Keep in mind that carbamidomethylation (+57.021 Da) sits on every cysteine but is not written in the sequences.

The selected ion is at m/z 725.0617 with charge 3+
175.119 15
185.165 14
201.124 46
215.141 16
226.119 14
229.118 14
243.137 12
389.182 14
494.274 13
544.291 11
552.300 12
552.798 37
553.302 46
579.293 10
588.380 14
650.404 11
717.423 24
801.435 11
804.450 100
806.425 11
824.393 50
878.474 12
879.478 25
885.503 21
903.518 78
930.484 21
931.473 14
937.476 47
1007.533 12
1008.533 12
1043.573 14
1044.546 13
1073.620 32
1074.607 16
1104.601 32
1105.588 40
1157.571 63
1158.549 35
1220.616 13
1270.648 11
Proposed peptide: VGSHITGGDIYGIVSENSLIK[Methyl] 0.25 or VGSHITGGDIYGIVSE[Methyl]NSLIK 0.10 or none of these 0.65
Same sequence; the site is what is uncertain.
Fragment assignments, assuming the first:
175.119 15 ?
185.165 14 ?
201.124 46 internal SL
215.141 16 internal IT
226.119 14 b3-H2O
229.118 14 internal DI
243.137 12 ?
389.182 14 ?
494.274 13 b5
544.291 11 ?
552.300 12 ?
552.798 37 ?
553.302 46 ?
579.293 10 ?
588.380 14 y5
650.404 11 ?
717.423 24 y6
801.435 11 ?
804.450 100 y7
806.425 11 ?
824.393 50 b9
878.474 12 ?
879.478 25 ?
885.503 21 y8-H2O
903.518 78 y8
930.484 21 ?
931.473 14 ?
937.476 47 b10
1007.533 12 ?
1008.533 12 ?
1043.573 14 ?
1044.546 13 ?
1073.620 32 y10
1074.607 16 ?
1104.601 32 ?
1105.588 40 ?
1157.571 63 b12
1158.549 35 ?
1220.616 13 ?
1270.648 11 b13

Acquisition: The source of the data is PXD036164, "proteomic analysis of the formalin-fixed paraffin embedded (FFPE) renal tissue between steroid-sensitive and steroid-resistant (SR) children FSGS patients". Source species: Homo sapiens. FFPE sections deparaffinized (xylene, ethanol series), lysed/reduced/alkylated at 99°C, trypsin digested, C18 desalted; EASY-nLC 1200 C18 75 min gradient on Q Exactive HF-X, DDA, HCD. The sample: material: kidney biopsy, formalin-fixed paraffin-embedded; clinical group: focal segmental glomerulosclerosis (children). Proteins were digested with trypsin. MS/MS fragmentation: HCD.